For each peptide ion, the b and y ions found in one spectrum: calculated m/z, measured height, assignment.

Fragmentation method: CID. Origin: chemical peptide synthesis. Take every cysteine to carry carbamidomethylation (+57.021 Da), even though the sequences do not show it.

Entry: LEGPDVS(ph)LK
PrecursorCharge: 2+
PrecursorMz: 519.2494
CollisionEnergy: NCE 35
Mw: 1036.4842
mz: [243.134, 260.197, 300.155, 369.675, 398.186, 427.195, 462.707, 512.235, 526.264, 611.304, 641.291, 738.343, 778.302, 795.365, 924.407]
relInt: [0.460, 0.020, 0.050, 0.010, 0.060, 0.160, 0.040, 0.060, 0.010, 0.060, 0.030, 0.080, 0.020, 1.000, 0.030]
annotation: ["b2", "y2", "b3", "y6²⁺", "y7²⁺", "y3", "y8²⁺", "b5", "y4", "b6", "y5", "y6", "b7", "y7", "y8"]

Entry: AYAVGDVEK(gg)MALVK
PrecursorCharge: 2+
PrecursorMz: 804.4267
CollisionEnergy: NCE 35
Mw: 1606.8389
mz: [235.108, 246.181, 306.145, 359.265, 405.213, 430.302, 462.235, 466.765, 516.299, 561.343, 573.813, 577.262, 589.779, 602.324, 625.298, 651.858, 676.330, 681.840, 687.376, 731.374, 768.908, 932.523, 1031.592, 1047.510, 1146.619, 1178.551, 1203.640, 1249.588, 1302.709, 1362.672, 1373.746, 1461.741]
relInt: [0.060, 0.030, 0.240, 0.120, 0.120, 0.110, 0.030, 0.020, 0.050, 0.210, 0.060, 0.200, 0.010, 0.130, 0.050, 0.530, 0.170, 0.090, 0.430, 0.040, 0.100, 0.430, 0.440, 0.060, 0.180, 0.090, 1.000, 0.140, 0.070, 0.090, 0.050, 0.220]
annotation: ["b2", "y2", "b3", "y3", "b4", "y4", "b5", "y7²⁺", "y8²⁺", "y5", "y9²⁺", "b6", "b10²⁺", "y10²⁺", "b11²⁺", "y11²⁺", "b7", "b12²⁺", "y12²⁺", "b13²⁺", "y13²⁺", "y7", "y8", "b9", "y9", "b10", "y10", "b11", "y11", "b12", "y12", "b13"]

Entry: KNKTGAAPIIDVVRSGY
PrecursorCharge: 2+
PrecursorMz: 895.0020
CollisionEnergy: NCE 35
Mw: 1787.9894
mz: [371.240, 384.722, 472.288, 482.236, 511.287, 529.309, 559.814, 581.304, 595.332, 600.346, 654.388, 671.383, 680.373, 709.886, 732.438, 768.436, 773.933, 775.954, 795.400, 804.465, 830.954, 881.520, 908.484, 994.604, 1021.568, 1109.631, 1118.620, 1189.658, 1208.700, 1260.695, 1307.768, 1317.716, 1418.764, 1546.859, 1660.902]
relInt: [0.060, 0.010, 0.040, 0.050, 0.010, 0.030, 0.010, 0.040, 0.020, 0.080, 0.070, 0.240, 0.400, 0.010, 0.080, 0.030, 0.220, 0.060, 0.190, 0.180, 0.350, 0.030, 0.080, 0.060, 0.030, 0.230, 1.000, 0.340, 0.030, 0.090, 0.050, 0.320, 0.310, 0.040, 0.020]
annotation: ["b3", "b8²⁺", "b4", "y4", "y9²⁺", "b5", "y10²⁺", "y5", "y11²⁺", "b6", "b13²⁺", "b7", "y6", "y14²⁺", "b14²⁺", "b8", "y15²⁺", "b15²⁺", "y7", "b16²⁺", "y16²⁺", "b9", "y8", "b10", "y9", "b11", "y10", "y11", "b12", "y12", "b13", "y13", "y14", "y15", "y16"]

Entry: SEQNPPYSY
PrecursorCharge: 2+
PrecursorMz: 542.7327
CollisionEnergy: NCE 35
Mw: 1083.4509
mz: [182.081, 269.113, 345.140, 432.177, 529.229, 653.289, 740.325, 816.352, 903.384]
relInt: [0.846, 0.692, 0.539, 0.077, 0.077, 0.077, 0.154, 0.846, 1.000]
annotation: ["y1", "y2", "b3", "y3", "y4", "b6", "y6", "b7", "b8"]

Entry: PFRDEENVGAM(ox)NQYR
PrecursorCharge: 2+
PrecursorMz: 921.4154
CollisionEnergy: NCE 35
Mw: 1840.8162
mz: [516.257, 774.342, 1068.489, 1326.574]
relInt: [1.000, 1.000, 0.500, 0.500]
annotation: ["b4", "b6", "y9", "y11"]

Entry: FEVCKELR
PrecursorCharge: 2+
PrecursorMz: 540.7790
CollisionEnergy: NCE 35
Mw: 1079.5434
mz: [175.119, 277.118, 288.203, 353.189, 376.187, 402.723, 417.246, 467.245, 545.341, 664.312, 705.371, 793.355, 804.440, 906.439, 933.482]
relInt: [0.070, 0.580, 0.850, 0.140, 0.080, 1.000, 0.230, 0.180, 0.140, 0.070, 0.750, 0.590, 0.850, 0.060, 0.030]
annotation: ["y1", "b2", "y2", "y5²⁺", "b3", "y6²⁺", "y3", "y7²⁺", "y4", "b5", "y5", "b6", "y6", "b7", "y7"]

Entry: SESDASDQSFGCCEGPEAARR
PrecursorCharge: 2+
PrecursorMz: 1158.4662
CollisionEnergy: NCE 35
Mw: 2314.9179
mz: [473.294, 602.337, 603.261, 631.772, 705.306, 748.822, 756.411, 812.851, 870.365, 907.328, 913.881, 949.399, 1045.484, 1050.429, 1054.396, 1114.950, 1262.536, 1409.605, 1496.637, 1560.521, 1843.638]
relInt: [0.100, 0.010, 0.030, 0.020, 0.030, 0.040, 0.210, 0.780, 0.030, 0.030, 0.050, 1.000, 0.030, 0.270, 0.020, 0.050, 0.030, 0.010, 0.010, 0.060, 0.030]
annotation: ["y4", "y5", "y10²⁺", "y11²⁺", "y12²⁺", "y13²⁺", "y7", "y14²⁺", "y15²⁺", "b9", "y16²⁺", "y17²⁺", "y9", "y19²⁺", "b10", "y20²⁺", "y11", "y12", "y13", "b14", "b17"]

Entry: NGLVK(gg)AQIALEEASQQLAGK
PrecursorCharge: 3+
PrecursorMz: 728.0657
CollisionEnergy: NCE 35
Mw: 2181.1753
mz: [204.134, 275.171, 285.156, 313.685, 384.224, 388.255, 401.725, 413.233, 466.246, 469.775, 505.293, 516.314, 530.767, 561.835, 587.309, 622.828, 626.362, 644.373, 679.370, 690.878, 697.399, 731.405, 743.399, 769.912, 778.918, 802.442, 825.458, 833.942, 897.971, 899.987, 931.484, 938.542, 949.521, 954.513, 990.031, 1006.063, 1009.579, 1018.542, 1034.573, 1060.527, 1122.663, 1173.611, 1244.648, 1251.706]
relInt: [0.030, 0.220, 0.160, 0.020, 0.170, 0.170, 0.020, 0.010, 0.030, 0.020, 0.040, 0.170, 0.020, 0.060, 0.050, 0.040, 0.270, 0.150, 0.050, 0.160, 0.080, 0.010, 0.030, 0.120, 0.030, 0.220, 0.090, 0.090, 0.490, 0.330, 0.150, 0.090, 0.210, 0.400, 1.000, 0.030, 0.130, 0.120, 0.010, 0.080, 0.050, 0.030, 0.010, 0.020]
annotation: ["y2", "y3", "b3", "b5²⁺", "b4", "y4", "y8²⁺", "b7²⁺", "y9²⁺", "b8²⁺", "b9²⁺", "y5", "y10²⁺", "b10²⁺", "y11²⁺", "y12²⁺", "b5", "y6", "y13²⁺", "b12²⁺", "b6", "y7", "y14²⁺", "b14²⁺", "y15²⁺", "y8", "b7", "b15²⁺", "b16²⁺", "y16²⁺", "y9", "b8", "y17²⁺", "b17²⁺", "b18²⁺", "y18²⁺", "b9", "b19²⁺", "y19²⁺", "y10", "b10", "y11", "y12", "b11"]

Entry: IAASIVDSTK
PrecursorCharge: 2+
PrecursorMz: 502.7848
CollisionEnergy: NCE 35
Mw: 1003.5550
mz: [147.113, 185.128, 248.160, 256.166, 335.193, 343.198, 375.206, 410.724, 446.243, 450.219, 456.282, 549.288, 555.350, 662.372, 670.377, 749.404, 820.441, 858.457, 891.478]
relInt: [0.010, 0.290, 0.010, 0.090, 0.050, 0.070, 0.010, 0.100, 0.050, 0.180, 0.150, 0.400, 0.040, 0.170, 0.050, 0.280, 1.000, 0.020, 0.120]
annotation: ["y1", "b2", "y2", "b3", "y3", "b4", "y7²⁺", "y8²⁺", "y9²⁺", "y4", "b5", "y5", "b6", "y6", "b7", "y7", "y8", "b9", "y9"]

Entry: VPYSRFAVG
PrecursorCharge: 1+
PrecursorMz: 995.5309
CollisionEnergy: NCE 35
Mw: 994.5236
mz: [360.192, 447.224, 549.314, 603.325, 636.346, 750.393, 799.410, 821.430, 896.462, 920.499]
relInt: [0.030, 0.020, 0.050, 0.390, 0.240, 0.110, 0.220, 0.340, 0.160, 1.000]
annotation: ["b3", "b4", "y5", "b5", "y6", "b6", "y7", "b7", "y8", "b8"]

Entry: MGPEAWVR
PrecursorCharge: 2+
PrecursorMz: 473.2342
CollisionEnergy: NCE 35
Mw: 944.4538
mz: [175.119, 189.069, 274.187, 379.203, 407.714, 415.165, 460.267, 486.202, 531.304, 660.346, 672.281, 757.399, 771.349, 814.421]
relInt: [0.020, 0.020, 0.030, 1.000, 0.110, 0.040, 0.120, 0.030, 0.110, 0.030, 0.020, 0.090, 0.030, 0.180]
annotation: ["y1", "b2", "y2", "y6²⁺", "y7²⁺", "b4", "y3", "b5", "y4", "y5", "b6", "y6", "b7", "y7"]

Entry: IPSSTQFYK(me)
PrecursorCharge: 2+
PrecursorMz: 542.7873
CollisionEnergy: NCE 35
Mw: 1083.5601
mz: [211.144, 471.260, 486.256, 599.319, 700.366, 787.398, 874.430, 971.483]
relInt: [0.030, 0.010, 1.000, 0.020, 0.030, 0.040, 0.170, 0.070]
annotation: ["b2", "y3", "b5", "y4", "y5", "y6", "y7", "y8"]